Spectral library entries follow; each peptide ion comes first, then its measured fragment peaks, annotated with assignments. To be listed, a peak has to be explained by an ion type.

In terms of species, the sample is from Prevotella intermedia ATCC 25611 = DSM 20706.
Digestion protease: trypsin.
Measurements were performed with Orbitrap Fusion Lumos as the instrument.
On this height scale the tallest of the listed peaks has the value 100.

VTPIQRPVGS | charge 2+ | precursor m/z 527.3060
Peak: 86.096, Intensity: 17 "imm. L/I"
Peak: 101.071, Intensity: 2 "imm. Q"
Peak: 106.050, Intensity: 2 "y1"
Peak: 129.102, Intensity: 63 "int VG-CO"
Peak: 157.097, Intensity: 14 "int VG"
Peak: 163.071, Intensity: 4 "y2"
Peak: 173.128, Intensity: 26 "a2"
Peak: 183.149, Intensity: 32 "int PI-CO"
Peak: 197.129, Intensity: 3 "int PV"
Peak: 201.124, Intensity: 19 "b2"
Peak: 211.144, Intensity: 14 "int PI"
Peak: 262.139, Intensity: 1 "y3"
Peak: 280.166, Intensity: 2 "b3-H2O"
Peak: 339.203, Intensity: 4 "int PIQ"
Peak: 359.192, Intensity: 4 "y4"
Peak: 378.722, Intensity: 2 "y7++"
Peak: 418.244, Intensity: 2 "y8-H2O++"
Peak: 427.249, Intensity: 100 "y8++"
Peak: 468.767, Intensity: 2 "y9-H2O++"
Peak: 477.772, Intensity: 5 "y9++"
Peak: 495.304, Intensity: 5 "int PIQR"
Peak: 515.294, Intensity: 9 "y5"
Peak: 518.302, Intensity: 2 "precursor-H2O++"
Peak: 625.338, Intensity: 3 "y6-H2O"
Peak: 626.329, Intensity: 6 "y6-NH3"
Peak: 643.353, Intensity: 54 "y6"
Peak: 691.421, Intensity: 2 "int PIQRPV"
Peak: 756.436, Intensity: 24 "y7"
Peak: 836.459, Intensity: 2 "y8-NH3"
Peak: 853.489, Intensity: 69 "y8"
Peak: 954.537, Intensity: 2 "y9"
Confidence in the match: 99%

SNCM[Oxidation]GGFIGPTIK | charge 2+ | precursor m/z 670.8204
Peak: 115.050, Intensity: 5 "int GG"
Peak: 120.081, Intensity: 3 "imm. F"
Peak: 129.102, Intensity: 8 "y1-H2O"
Peak: 130.086, Intensity: 9 "y1-NH3"
Peak: 147.113, Intensity: 19 "y1"
Peak: 174.087, Intensity: 6 "a2"
Peak: 184.072, Intensity: 3 "b2-H2O"
Peak: 185.056, Intensity: 10 "b2-NH3"
Peak: 202.082, Intensity: 44 "b2"
Peak: 205.064, Intensity: 3 "int M[Oxidation]G"
Peak: 238.119, Intensity: 4 "int GPT-H2O"
Peak: 251.052, Intensity: 9 "int CM[Oxidation]"
Peak: 256.130, Intensity: 6 "int GPT"
Peak: 260.197, Intensity: 14 "y2"
Peak: 287.081, Intensity: 2 "b3-H2O"
Peak: 288.065, Intensity: 11 "b3-NH3"
Peak: 305.092, Intensity: 27 "b3"
Peak: 308.073, Intensity: 2 "int CM[Oxidation]G"
Peak: 361.245, Intensity: 4 "y3"
Peak: 365.095, Intensity: 3 "int NCM[Oxidation]"
Peak: 369.214, Intensity: 6 "int IGPT"
Peak: 409.155, Intensity: 3 "int M[Oxidation]GGF"
Peak: 435.101, Intensity: 4 "b4-NH3"
Peak: 440.287, Intensity: 4 "y4-H2O"
Peak: 452.128, Intensity: 5 "b4"
Peak: 458.298, Intensity: 28 "y4"
Peak: 486.780, Intensity: 6 "y10-CH4SO++"
Peak: 497.308, Intensity: 6 "y5-H2O"
Peak: 515.319, Intensity: 100 "y5"
Peak: 518.780, Intensity: 3 "y10++"
Peak: 538.285, Intensity: 7 "y11-CH4SO++"
Peak: 549.145, Intensity: 4 "b6-NH3"
Peak: 566.171, Intensity: 2 "b6"
Peak: 570.286, Intensity: 2 "y11++"
Peak: 628.403, Intensity: 37 "y6"
Peak: 638.822, Intensity: 10 "precursor-CH4SO++"
Peak: 639.325, Intensity: 11 "precursor-CH4SO++ 13C"
Peak: 649.241, Intensity: 3 "b7-CH4SO"
Peak: 662.311, Intensity: 3 "precursor-NH3++"
Peak: 696.214, Intensity: 4 "b7-NH3"
Peak: 713.240, Intensity: 2 "b7"
Peak: 762.324, Intensity: 2 "b8-CH4SO"
Peak: 775.472, Intensity: 20 "y7"
Peak: 809.297, Intensity: 3 "b8-NH3"
Peak: 832.493, Intensity: 26 "y8"
Peak: 889.514, Intensity: 90 "y9"
Peak: 972.552, Intensity: 13 "y10-CH4SO"
Peak: 1036.550, Intensity: 14 "y10"
Peak: 1075.560, Intensity: 15 "y11-CH4SO"
Peak: 1139.558, Intensity: 15 "y11"
Confidence in the match: 99%